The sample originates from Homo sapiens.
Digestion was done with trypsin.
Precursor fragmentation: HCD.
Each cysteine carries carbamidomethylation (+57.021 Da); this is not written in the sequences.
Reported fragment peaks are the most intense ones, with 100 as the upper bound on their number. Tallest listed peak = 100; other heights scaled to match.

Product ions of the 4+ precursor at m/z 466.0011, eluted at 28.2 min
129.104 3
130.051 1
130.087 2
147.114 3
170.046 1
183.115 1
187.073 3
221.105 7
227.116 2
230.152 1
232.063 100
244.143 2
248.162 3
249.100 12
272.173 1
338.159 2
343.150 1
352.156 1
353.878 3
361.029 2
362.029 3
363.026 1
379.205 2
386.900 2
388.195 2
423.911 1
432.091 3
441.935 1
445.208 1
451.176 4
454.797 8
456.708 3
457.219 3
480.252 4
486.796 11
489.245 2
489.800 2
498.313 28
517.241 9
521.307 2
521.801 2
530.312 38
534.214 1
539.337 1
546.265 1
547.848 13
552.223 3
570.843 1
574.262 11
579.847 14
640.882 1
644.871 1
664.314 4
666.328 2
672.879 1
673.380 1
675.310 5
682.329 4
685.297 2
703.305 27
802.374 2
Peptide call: SRSGEGEVSGLM(+15.99)RKVPR
Conf.: almost certain
PTMs: oxidation on M12
Precursor error: +6.3 ppm
Share of listed intensity explained: 51%
Neutral mass: 1859.975 Da
Order taken from the database: S1-R2, S3-G4, G10-V15, P16-R17
Annotated peaks: 530.312 = y9^2, 498.313 = y9-CH4SO^2, 703.305 = b7, 579.847 = y10^2, 547.848 = y10-CH4SO^2, 486.796 = y8^2, 574.262 = b6, 517.241 = b5, 454.797 = y8-CH4SO^2, 675.310 = a7, 353.878 = y9^3, 227.116 = b2-NH3, 802.374 = b8, 388.195 = b4, 244.143 = b2, 386.900 = y10^3, 685.297 = b7-H2O, 521.307 = y9-H2O^2, 489.245 = a5, 521.801 = y9-NH3^2, 352.156 = b7^2, 343.150 = b7-H2O^2, 640.882 = y12-CH4SO^2, 546.265 = a6, 673.380 = y12^2 iso1, 272.173 = y2, 672.879 = y12^2, 445.208 = b9^2, 570.843 = y10-H2O^2